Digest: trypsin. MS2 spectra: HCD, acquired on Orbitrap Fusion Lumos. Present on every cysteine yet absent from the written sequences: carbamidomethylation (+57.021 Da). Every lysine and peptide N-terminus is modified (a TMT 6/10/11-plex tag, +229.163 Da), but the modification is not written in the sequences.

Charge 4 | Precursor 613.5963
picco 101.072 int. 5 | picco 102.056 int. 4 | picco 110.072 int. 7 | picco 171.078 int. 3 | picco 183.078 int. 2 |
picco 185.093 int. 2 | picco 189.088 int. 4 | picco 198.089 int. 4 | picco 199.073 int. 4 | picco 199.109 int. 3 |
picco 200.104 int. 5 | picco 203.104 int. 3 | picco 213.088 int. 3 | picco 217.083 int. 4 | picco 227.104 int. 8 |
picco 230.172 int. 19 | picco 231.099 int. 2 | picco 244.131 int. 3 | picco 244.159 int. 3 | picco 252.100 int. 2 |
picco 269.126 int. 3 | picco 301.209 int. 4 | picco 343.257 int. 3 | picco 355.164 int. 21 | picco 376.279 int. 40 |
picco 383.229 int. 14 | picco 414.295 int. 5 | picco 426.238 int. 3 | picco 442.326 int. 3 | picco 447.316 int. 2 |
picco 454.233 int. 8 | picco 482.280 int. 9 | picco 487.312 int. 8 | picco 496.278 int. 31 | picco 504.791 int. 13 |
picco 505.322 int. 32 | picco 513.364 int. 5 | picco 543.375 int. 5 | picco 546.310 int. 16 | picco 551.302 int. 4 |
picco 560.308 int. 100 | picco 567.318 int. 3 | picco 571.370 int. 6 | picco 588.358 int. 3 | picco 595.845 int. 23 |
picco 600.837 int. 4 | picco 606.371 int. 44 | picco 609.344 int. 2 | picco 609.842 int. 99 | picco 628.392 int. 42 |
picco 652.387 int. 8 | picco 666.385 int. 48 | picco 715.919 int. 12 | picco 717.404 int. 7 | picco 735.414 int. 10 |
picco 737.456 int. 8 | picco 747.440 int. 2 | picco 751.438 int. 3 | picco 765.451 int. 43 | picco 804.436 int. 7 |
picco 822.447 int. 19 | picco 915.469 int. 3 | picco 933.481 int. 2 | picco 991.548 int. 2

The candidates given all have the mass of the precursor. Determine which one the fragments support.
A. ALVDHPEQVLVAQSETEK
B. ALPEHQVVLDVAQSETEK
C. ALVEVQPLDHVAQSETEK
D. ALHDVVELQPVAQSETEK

ALVDHPEQVLVAQSETEK, option A.

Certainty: 0.99
Ion assignments:
imm Q: 101.072
imm E: 102.056
imm H: 110.072
internal-SE-CO: 189.088
internal-SE-H2O: 199.073
internal-PE-CO: 199.109
internal-AQ: 200.104
internal-ET-CO: 203.104
internal-ET-H2O: 213.088
internal-SE: 217.083
internal-PE: 227.104
intact tag: 230.172
internal-ET: 231.099
y2-H2O²⁺: 244.159
b1: 301.209
internal-PEQ: 355.164
y1: 376.279
b5²⁺: 383.229
b2: 414.295
internal-PEQV: 454.233
y2-H2O: 487.312
b7²⁺: 496.278
y2: 505.322
b3: 513.364
b8-H2O²⁺: 551.302
b8²⁺: 560.308
internal-PEQVL: 567.318
y3-H2O: 588.358
b9-H2O²⁺: 600.837
y3: 606.371
prec-NH3⁴⁺: 609.344
b9²⁺: 609.842
b4: 628.392
b10²⁺: 666.385
b11²⁺: 715.919
y4-H2O: 717.404
y4: 735.414
a5: 737.456
b5-H2O: 747.440
b12²⁺: 751.438
b5: 765.451
y5-H2O: 804.436
y5: 822.447
y6-NH3: 933.481
b7: 991.548